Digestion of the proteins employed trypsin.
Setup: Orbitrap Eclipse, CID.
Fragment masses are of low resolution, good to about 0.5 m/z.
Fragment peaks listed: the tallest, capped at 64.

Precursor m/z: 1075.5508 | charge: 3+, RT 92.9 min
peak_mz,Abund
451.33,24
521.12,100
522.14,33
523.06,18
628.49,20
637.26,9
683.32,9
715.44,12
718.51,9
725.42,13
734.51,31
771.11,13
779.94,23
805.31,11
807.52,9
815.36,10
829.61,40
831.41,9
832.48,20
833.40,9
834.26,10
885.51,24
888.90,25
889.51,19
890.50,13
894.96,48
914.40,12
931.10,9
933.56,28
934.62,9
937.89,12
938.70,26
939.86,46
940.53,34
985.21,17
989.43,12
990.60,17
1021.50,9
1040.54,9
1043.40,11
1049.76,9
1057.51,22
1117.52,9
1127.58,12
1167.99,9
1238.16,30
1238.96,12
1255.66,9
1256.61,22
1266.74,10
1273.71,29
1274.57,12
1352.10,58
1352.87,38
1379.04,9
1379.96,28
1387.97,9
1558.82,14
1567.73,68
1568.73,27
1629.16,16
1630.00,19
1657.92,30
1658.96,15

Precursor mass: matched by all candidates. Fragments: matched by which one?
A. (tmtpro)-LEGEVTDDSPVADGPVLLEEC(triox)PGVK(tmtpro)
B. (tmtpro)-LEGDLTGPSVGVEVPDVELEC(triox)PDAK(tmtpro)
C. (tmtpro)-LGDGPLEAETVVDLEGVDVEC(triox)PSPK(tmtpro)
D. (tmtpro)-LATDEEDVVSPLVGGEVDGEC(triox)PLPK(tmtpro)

B; (tmtpro)-LEGDLTGPSVGVEVPDVELEC(triox)PDAK(tmtpro). Number of matched b and y ions: 5 for A, 16 for B, 2 for C and 3 for D.

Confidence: probable, 90%
Annotated peaks: 451.33 = y_1, 715.44 = b_12(2+), 734.51 = y_4, 771.11 = b_13-18(2+), 779.94 = b_13(2+), 829.61 = b_14(2+), 832.48 = b_5, 833.40 = b_5 isotope, 834.26 = y_12(2+), 885.51 = y_5, 933.56 = b_6, 934.62 = b_6 isotope, 985.21 = b_17(2+), 990.60 = b_7, 1040.54 = b_18-18(2+), 1049.76 = b_18(2+), 1127.58 = y_7, 1255.66 = b_10-18, 1256.61 = y_8, 1273.71 = b_10, 1274.57 = b_10 isotope, 1352.10 = b_23(2+), 1387.97 = b_24(2+), 1558.82 = b_13, 1567.73 = y_11, 1568.73 = y_11 isotope, 1657.92 = b_14, 1658.96 = b_14 isotope